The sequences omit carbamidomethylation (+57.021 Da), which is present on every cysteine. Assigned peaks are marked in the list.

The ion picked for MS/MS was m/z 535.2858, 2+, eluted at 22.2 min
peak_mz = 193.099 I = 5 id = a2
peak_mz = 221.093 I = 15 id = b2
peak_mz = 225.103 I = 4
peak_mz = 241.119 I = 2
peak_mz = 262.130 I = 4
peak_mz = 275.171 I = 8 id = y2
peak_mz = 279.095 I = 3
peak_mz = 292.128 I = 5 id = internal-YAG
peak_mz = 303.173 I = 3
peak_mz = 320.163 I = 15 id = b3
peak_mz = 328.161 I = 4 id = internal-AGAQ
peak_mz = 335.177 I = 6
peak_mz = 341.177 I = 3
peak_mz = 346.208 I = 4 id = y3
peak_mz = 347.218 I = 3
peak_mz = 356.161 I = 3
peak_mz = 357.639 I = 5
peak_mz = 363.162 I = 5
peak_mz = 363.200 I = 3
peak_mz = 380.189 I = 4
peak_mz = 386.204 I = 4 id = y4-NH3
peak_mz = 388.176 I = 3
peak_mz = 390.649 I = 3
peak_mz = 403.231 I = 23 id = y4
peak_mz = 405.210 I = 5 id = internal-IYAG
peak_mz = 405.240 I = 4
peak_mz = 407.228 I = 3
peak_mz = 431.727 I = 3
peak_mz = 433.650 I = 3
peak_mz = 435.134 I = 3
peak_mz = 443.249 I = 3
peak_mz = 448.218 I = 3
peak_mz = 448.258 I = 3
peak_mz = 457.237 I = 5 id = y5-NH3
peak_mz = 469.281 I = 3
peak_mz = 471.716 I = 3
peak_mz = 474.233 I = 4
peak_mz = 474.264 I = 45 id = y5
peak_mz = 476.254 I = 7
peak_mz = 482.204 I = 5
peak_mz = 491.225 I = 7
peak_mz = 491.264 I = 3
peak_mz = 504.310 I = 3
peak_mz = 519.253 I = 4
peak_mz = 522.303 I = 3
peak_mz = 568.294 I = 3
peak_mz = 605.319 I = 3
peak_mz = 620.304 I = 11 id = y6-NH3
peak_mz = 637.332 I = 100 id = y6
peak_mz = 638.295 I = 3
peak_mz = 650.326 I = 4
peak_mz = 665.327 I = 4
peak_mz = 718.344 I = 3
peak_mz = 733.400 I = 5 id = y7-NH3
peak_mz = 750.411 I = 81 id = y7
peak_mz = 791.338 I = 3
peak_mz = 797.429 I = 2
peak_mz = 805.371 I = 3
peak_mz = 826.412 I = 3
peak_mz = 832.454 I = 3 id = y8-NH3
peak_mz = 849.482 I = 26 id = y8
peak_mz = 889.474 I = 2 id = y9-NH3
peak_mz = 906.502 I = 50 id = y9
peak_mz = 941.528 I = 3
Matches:
1. YGVIYAGAQK	0.99
Monoisotopic mass: 1068.5604 Da
Mass error: -3.1 ppm
Explained intensity: 73%
Protein match: Phosphoserine aminotransferase (serC, Q8XEA7)
Residues: 189-198
Taxon: Escherichia coli
Order not fixed by the main ion series: Q9-K10

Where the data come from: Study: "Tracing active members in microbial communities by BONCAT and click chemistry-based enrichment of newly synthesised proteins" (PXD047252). Organisms in this study: Saccharomyces cerevisiae and Escherichia coli str. K-12 substr. W3110. Sample conditions: extract: newly synthesised protein eluate (amino acid-blocked streptavidin beads). Digestion was done with trypsin. Spectra from Bruker Daltonics timsTOF series.